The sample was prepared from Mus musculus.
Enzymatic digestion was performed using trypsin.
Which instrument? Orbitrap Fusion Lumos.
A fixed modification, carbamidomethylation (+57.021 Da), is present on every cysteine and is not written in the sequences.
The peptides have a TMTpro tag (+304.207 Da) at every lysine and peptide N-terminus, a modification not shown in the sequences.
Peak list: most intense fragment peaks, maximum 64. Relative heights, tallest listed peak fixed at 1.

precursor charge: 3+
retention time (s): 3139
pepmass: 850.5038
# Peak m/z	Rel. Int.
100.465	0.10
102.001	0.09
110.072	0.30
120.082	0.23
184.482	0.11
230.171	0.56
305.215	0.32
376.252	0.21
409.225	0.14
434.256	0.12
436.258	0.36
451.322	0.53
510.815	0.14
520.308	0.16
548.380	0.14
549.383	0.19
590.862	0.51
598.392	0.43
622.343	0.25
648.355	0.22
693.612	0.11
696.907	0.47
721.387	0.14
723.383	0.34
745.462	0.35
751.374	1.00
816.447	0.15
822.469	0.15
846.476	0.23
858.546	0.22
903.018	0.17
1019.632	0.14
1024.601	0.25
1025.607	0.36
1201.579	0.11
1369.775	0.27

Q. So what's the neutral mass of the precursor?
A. Neutral mass: 2548.490 Da; formula: (m/z − 1.00728) × 3.

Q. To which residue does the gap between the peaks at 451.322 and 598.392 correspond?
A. Observed difference: 147.070. Matching residue: phenylalanine (F). Residue mass: 147.068.

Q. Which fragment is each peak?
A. [(451.322, "y1"), (598.392, "y2"), (745.462, "y3"), (858.546, "y4"), (1369.775, "y9"), (376.252, "b1"), (520.308, "b3"), (590.862, "b6++"), (696.907, "b8++"), (846.476, "b11++"), (903.018, "b12++"), (120.082, "imm. F"), (305.215, "tag ion")]

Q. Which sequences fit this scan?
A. {"AGSLKDPDVAELFFK": "confident, 99%"}

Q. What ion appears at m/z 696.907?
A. It is b8++ at m/z 696.907: the first 8 residues (AGSLKDPD), charge 2+.

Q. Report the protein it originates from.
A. Serine/threonine-protein kinase TAO2 (Taok2, Q6ZQ29), residues 7 to 21.